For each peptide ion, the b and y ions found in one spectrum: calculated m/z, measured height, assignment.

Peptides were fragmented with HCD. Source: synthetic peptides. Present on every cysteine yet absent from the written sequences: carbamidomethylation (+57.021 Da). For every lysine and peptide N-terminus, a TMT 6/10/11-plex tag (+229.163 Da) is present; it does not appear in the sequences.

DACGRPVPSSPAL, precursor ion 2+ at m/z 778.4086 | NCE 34
- 132.102  30 <y1>
- 203.139  140 <y2>
- 300.192  999 <y3>
- 345.197  719 <b1>
- 387.224  220 <y4>
- 416.234  210 <b2>
- 443.724  70 <b6^2>
- 474.256  10 <y5>
- 493.258  300 <b7^2>
- 541.784  100 <b8^2>
- 570.795  20 <y11^2>
- 571.309  619 <y6>
- 576.265  250 <b3>
- 585.300  280 <b9^2>
- 606.314  40 <y12^2>
- 628.816  509 <b10^2>
- 633.286  120 <b4>
- 670.377  20 <y7>
- 677.343  170 <b11^2>
- 712.861  519 <b12^2>
- 767.430  90 <y8>
- 789.388  170 <b5>
- 886.440  30 <b6>
- 923.531  20 <y9>
- 980.552  90 <y10>
- 985.509  130 <b7>
- 1140.583  130 <y11>
- 1169.594  40 <b9>
- 1211.620  509 <y12>
- 1256.625  120 <b10>

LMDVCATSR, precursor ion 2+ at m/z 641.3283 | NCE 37
- 175.119  799 <y1>
- 262.151  90 <y2>
- 343.254  360 <b1>
- 363.199  50 <y3>
- 434.236  80 <y4>
- 474.295  130 <b2>
- 589.322  999 <b3>
- 594.266  120 <y5>
- 688.390  440 <b4>
- 693.335  969 <y6>
- 808.362  170 <y7>
- 848.421  360 <b5>
- 919.458  220 <b6>
- 939.402  410 <y8>
- 1020.506  90 <b7>

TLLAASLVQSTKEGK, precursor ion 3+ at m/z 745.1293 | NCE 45
- 331.218  999 <b1>
- 376.276  190 <y1>
- 433.297  470 <y2>
- 444.302  979 <b2>
- 460.302  40 <y4^2>
- 510.826  50 <y5^2>
- 554.342  80 <y6^2>
- 557.386  849 <b3>
- 562.340  290 <y3>
- 618.372  80 <y7^2>
- 628.423  779 <b4>
- 667.906  60 <y8^2>
- 699.460  539 <b5>
- 724.448  30 <y9^2>
- 767.964  30 <y10^2>
- 786.492  599 <b6>
- 803.482  60 <y11^2>
- 839.001  30 <y12^2>
- 899.576  150 <b7>
- 919.598  110 <y4>
- 998.645  130 <b8>
- 1020.645  100 <y5>
- 1107.677  160 <y6>
- 1126.703  40 <b9>
- 1213.735  10 <b10>
- 1235.736  110 <y7>
- 1334.804  70 <y8>
- 1447.888  40 <y9>
- 1534.921  40 <y10>
- 1605.958  30 <y11>
- 1676.995  20 <y12>

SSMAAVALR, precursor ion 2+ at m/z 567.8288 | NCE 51
- 175.119  739 <y1>
- 288.203  70 <y2>
- 317.202  170 <b1>
- 359.240  60 <y3>
- 404.234  350 <b2>
- 458.309  30 <y4>
- 529.346  30 <y5>
- 535.275  659 <b3>
- 600.383  40 <y6>
- 606.312  999 <b4>
- 677.349  599 <b5>
- 731.423  20 <y7>
- 776.417  60 <b6>
- 818.455  20 <y8>

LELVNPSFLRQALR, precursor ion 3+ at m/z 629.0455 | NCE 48
- 175.119  769 <y1>
- 288.203  60 <y2>
- 322.204  10 <y5^2>
- 343.254  310 <b1>
- 359.240  80 <y3>
- 378.746  20 <y6^2>
- 472.297  999 <b2>
- 487.299  120 <y4>
- 544.322  60 <y9^2>
- 585.381  549 <b3>
- 601.344  60 <y10^2>
- 650.878  10 <y11^2>
- 684.449  180 <b4>
- 699.919  20 <b10^2>
- 707.420  20 <y12^2>
- 771.941  10 <y13^2>
- 798.492  130 <b5>
- 982.577  10 <b7>
- 1087.637  20 <y9>

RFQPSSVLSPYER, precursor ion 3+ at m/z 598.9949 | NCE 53
- 175.119  999 <y1>
- 193.639  360 <b1^2>
- 267.173  50 <b2^2>
- 304.162  100 <y2>
- 331.203  190 <b3^2>
- 379.729  110 <b4^2>
- 386.271  240 <b1>
- 423.245  210 <b5^2>
- 466.761  170 <b6^2>
- 467.225  90 <y3>
- 533.340  719 <b2>
- 564.278  160 <y4>
- 651.310  80 <y5>
- 661.398  120 <b3>
- 764.394  60 <y6>
- 845.483  30 <b5>
- 932.515  100 <b6>

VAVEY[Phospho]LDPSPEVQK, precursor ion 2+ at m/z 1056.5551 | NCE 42
- 329.239  859 <b1>
- 376.276  430 <y1>
- 400.276  999 <b2>
- 499.344  420 <b3>
- 504.334  340 <y2>
- 603.403  200 <y3>
- 628.387  460 <b4>
- 732.445  20 <y4>
- 829.498  300 <y5>
- 871.416  140 <b5>
- 916.530  60 <y6>
- 984.500  40 <b6>
- 1013.583  280 <y7>
- 1099.527  170 <b7>
- 1128.610  20 <y8>

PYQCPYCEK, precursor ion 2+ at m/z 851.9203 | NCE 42
- 327.223  140 <b1>
- 376.276  859 <y1>
- 490.286  759 <b2>
- 505.318  350 <y2>
- 618.345  999 <b3>
- 665.349  549 <y3>
- 778.376  460 <b4>
- 828.412  180 <y4>
- 925.465  969 <y5>
- 1038.492  90 <b6>
- 1085.496  210 <y6>

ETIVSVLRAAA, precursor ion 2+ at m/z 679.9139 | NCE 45
- 161.092  100 <y2>
- 359.213  729 <b1>
- 388.230  230 <y4>
- 460.260  899 <b2>
- 501.314  160 <y5>
- 564.353  160 <b8^2>
- 573.345  999 <b3>
- 600.383  100 <y6>
- 635.390  30 <b10^2>
- 672.413  729 <b4>
- 687.415  230 <y7>
- 759.445  989 <b5>
- 786.483  200 <y8>
- 858.513  270 <b6>
- 899.567  140 <y9>
- 971.597  120 <b7>
- 1000.615  310 <y10>

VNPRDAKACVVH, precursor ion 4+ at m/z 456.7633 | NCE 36
- 156.077  999 <y1>
- 255.145  70 <y2>
- 329.239  50 <b1>
- 348.721  20 <b4^2>
- 406.235  50 <b5^2>
- 413.924  70 <b7^3>
- 437.603  210 <b8^3>
- 443.282  160 <b2>
- 490.947  599 <b9^3>
- 507.292  10 <y7^2>
- 523.969  370 <b10^3>
- 556.992  250 <b11^3>
- 564.805  20 <y8^2>
- 735.916  50 <b9^2>
- 785.450  30 <b10^2>

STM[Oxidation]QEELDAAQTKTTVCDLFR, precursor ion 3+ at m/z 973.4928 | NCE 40
- 175.119  639 <y1>
- 317.202  330 <b1>
- 322.187  90 <y2>
- 418.250  330 <b2>
- 435.271  999 <y3>
- 550.298  90 <y4>
- 565.285  90 <b3>
- 684.879  80 <y9^2>
- 693.344  60 <b4>
- 710.329  160 <y5>
- 735.403  70 <y10^2>
- 799.432  70 <y11^2>
- 809.397  120 <y6>
- 822.386  70 <b5>
- 834.951  60 <y12^2>
- 870.469  400 <y13^2>
- 910.445  190 <y7>
- 927.983  50 <y14^2>
- 951.429  70 <b6>
- 984.525  60 <y15^2>
- 1011.493  230 <y8>
- 1179.540  60 <b8>
- 1250.577  50 <b9>
- 1368.751  70 <y9>
- 1469.798  80 <y10>

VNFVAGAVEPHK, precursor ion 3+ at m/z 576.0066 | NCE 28
- 257.171  174 <y2^2>
- 305.697  999 <y3^2>
- 370.219  87 <y4^2>
- 376.276  174 <y1>
- 419.753  43 <y5^2>
- 513.335  130 <y2>
- 590.350  87 <b3>
- 610.387  695 <y3>
- 689.418  87 <b4>
- 739.430  87 <y4>
- 760.456  87 <b5>
- 817.477  130 <b6>
- 888.514  261 <b7>
- 987.582  130 <b8>
- 1116.625  174 <b9>

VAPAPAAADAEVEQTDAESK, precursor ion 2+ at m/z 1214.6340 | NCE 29
- 329.239  569 <b1>
- 376.276  140 <y1>
- 400.276  999 <b2>
- 463.308  310 <y2>
- 497.328  80 <b3>
- 568.366  529 <b4>
- 592.350  110 <y3>
- 663.387  539 <y4>
- 665.418  10 <b5>
- 736.456  130 <b6>
- 778.414  130 <y5>
- 807.493  150 <b7>
- 878.530  90 <b8>
- 879.462  140 <y6>
- 930.955  110 <y16^2>
- 993.557  340 <b9>
- 1007.521  160 <y7>
- 1015.000  180 <y18^2>
- 1050.518  180 <y19^2>
- 1064.594  60 <b10>
- 1136.563  230 <y8>
- 1193.636  140 <b11>
- 1235.632  170 <y9>
- 1292.705  110 <b12>
- 1364.674  70 <y10>
- 1421.747  100 <b13>
- 1435.711  340 <y11>
- 1549.806  40 <b14>
- 1550.738  150 <y12>
- 1621.775  110 <y13>
- 1692.812  80 <y14>
- 1763.850  30 <y15>
- 1765.881  150 <b16>
- 1860.902  220 <y16>
- 1931.940  20 <y17>
- 1965.960  40 <b18>

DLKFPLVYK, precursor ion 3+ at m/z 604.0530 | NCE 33
- 345.197  210 <b1>
- 376.276  200 <y1>
- 408.273  250 <b3^2>
- 424.776  80 <y5^2>
- 458.281  80 <b2>
- 481.807  999 <b4^2>
- 530.334  180 <b5^2>
- 539.339  539 <y2>
- 586.876  759 <b6^2>
- 636.410  579 <b7^2>
- 638.407  420 <y3>
- 676.939  110 <y7^2>
- 717.942  110 <b8^2>
- 733.481  280 <y8^2>
- 751.492  110 <y4>
- 815.539  50 <b3>
- 848.544  539 <y5>
- 962.608  70 <b4>
- 995.613  90 <y6>
- 1172.744  30 <b6>